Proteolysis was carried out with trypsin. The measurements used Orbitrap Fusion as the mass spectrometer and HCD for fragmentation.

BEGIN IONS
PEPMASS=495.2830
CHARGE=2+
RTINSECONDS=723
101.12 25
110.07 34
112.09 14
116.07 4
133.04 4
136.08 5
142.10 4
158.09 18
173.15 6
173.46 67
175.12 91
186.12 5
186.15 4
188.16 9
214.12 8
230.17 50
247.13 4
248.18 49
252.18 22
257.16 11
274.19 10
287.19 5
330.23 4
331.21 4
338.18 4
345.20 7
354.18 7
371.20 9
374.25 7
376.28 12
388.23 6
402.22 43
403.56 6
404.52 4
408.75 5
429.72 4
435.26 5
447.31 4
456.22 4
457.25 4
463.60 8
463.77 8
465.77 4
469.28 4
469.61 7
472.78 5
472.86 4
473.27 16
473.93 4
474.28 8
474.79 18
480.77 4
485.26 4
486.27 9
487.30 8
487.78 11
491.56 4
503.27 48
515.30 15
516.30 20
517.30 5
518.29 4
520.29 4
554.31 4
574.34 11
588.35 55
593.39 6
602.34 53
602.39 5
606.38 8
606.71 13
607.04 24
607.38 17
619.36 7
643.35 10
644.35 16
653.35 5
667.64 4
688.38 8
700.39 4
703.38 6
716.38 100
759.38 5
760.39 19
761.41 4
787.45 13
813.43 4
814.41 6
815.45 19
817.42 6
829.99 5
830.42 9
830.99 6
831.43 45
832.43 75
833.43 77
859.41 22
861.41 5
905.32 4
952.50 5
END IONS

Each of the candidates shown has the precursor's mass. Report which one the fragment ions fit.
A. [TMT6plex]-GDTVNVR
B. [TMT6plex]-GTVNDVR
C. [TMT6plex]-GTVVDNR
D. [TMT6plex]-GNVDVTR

Answer A: [TMT6plex]-GDTVNVR. Matching the b and y ions to the spectrum gives 12 for A, 9 for B, 7 for C and 4 for D.

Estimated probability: 0.99
Assignments: y1 = 175.12, y2 = 274.19, y3 = 388.23, y4 = 487.30, y5 = 588.35, y6 = 703.38, b1 = 287.19, b2 = 402.22, b3 = 503.27, b4 = 602.34, b5 = 716.38, b6 = 815.45, y1-NH3 = 158.09, y2-NH3 = 257.16, y3-NH3 = 371.20, b3-H2O = 485.26, a4 = 574.34, a5 = 688.38, a6 = 787.45, precursor-H2O++ = 486.27, immonium R-NH3 = 112.09, whole tag = 230.17